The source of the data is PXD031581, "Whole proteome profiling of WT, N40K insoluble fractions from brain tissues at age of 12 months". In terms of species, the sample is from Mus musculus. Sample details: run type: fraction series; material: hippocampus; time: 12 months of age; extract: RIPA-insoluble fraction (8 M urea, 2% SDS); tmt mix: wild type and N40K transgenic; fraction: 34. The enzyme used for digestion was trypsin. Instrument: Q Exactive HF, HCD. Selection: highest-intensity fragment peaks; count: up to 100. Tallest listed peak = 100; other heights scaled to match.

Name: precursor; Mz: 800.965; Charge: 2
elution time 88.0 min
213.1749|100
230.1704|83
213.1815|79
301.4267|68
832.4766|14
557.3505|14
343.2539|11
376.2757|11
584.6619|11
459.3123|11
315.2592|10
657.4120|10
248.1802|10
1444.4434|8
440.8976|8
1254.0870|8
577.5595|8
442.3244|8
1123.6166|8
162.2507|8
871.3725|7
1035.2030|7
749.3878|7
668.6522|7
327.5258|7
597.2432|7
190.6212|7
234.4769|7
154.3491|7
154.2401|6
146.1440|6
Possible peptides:
#1 [TMT6plex]-LVDQFFVM[Oxidation]K[TMT6plex] (confidence 0.90)
Mods: a TMT 6/10/11-plex tag on the N-terminus, oxidation on M8 and a TMT 6/10/11-plex tag on K9 | Chemical formula: C70[13C]8H123N13[15N]2O18S | Intensity explained: 29% | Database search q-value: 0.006 | Protein match: Dedicator of cytokinesis protein 4 (Dock4, P59764) | Location: 1585-1593 | Neutral mass: 1599.915 Da | Order not shown by the fragments: Q4-F5, F6-M8
Fragment matches: 376.2757 [y1] | 343.2539 [b1] | 442.3244 [b2] | 557.3505 [b3] | 832.4766 [b5] | 459.3123 [y2-64] | 315.2592 [a1] | 230.1704 [whole tag]